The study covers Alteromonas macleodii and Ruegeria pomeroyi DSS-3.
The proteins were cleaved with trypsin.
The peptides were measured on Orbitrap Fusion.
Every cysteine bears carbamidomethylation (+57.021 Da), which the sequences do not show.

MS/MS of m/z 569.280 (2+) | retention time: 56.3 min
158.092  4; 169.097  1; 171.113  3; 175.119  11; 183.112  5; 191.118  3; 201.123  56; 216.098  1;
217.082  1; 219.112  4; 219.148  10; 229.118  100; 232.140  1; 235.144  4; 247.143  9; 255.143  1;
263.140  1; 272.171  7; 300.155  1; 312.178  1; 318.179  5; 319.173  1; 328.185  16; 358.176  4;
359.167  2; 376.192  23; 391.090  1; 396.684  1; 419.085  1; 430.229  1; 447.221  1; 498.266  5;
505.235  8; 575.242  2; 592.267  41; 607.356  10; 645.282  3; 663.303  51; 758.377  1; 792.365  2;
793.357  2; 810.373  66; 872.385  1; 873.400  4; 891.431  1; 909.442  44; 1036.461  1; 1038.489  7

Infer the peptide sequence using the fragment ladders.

The precursor, m/z 569.280 with charge state 2+, has neutral mass 1136.545 Da.

Start at 19.018 (water plus a proton) and follow the y series from the C-terminus:
y1 175.119: +156.101 = R
y2 232.140: +57.021 = G
y3 319.173: +87.033 = S
y4 376.192: +57.019 = G
y5 505.235: +129.043 = E
y6 592.267: +87.032 = S
y7 663.303: +71.036 = A
y8 810.373: +147.070 = F
y9 909.442: +99.069 = V
y10 1038.489: +129.047 = E
The whole peptide (MH+) lies 99.06 above the last y ion, matching V

In the b series, reading runs from the N-terminus and begins at a proton (1.007):
b2 229.118: +228.111 = a gap that could be D + L/I, or E + V, or M + P
b3 328.185: +99.067 = V

We match the spectrum to VEVFASEGSGR, calculated mass 1136.546 Da.

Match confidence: secure, 99%
Peak labels: 229.118 = b2, 810.373 = y8, 201.123 = a2, 663.303 = y7, 909.442 = y9, 592.267 = y6, 376.192 = y4, 328.185 = b3, 175.119 = y1, 219.148 = int(VF-CO), 247.143 = int(VF), 505.235 = y5, 1038.489 = y10, 318.179 = int(VFA), 158.092 = y1-NH3, 219.112 = int(FA), 191.118 = int(FA-CO), 792.365 = y8-H2O, 575.242 = y6-NH3, 359.167 = y4-NH3, 232.140 = y2, 396.684 = y8-H2O^2, 891.431 = y9-H2O, 447.221 = int(EVFA), 319.173 = y3, 217.082 = int(SE)